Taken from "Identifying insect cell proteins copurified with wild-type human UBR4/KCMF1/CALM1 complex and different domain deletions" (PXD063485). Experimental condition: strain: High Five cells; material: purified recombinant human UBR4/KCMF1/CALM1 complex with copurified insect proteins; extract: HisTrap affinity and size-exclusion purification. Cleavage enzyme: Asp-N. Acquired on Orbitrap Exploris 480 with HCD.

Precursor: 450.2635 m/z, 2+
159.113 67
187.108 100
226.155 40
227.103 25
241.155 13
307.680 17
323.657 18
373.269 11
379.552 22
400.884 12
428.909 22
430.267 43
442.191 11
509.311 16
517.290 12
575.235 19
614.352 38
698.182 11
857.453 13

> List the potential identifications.
SVVPSPKVS
Assignment confidence: very strong, 99%

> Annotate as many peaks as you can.
a2 159.113; b2 187.108; PK internal 226.155; y6 2+ 307.680; y4 430.267; PSPKV internal 509.311; y6 614.352

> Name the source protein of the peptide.
Tubulin beta chain (LOC113494447, A0A7E5VJS6), residues 174 to 182; the same sequence is also encoded elsewhere (other genes: 8).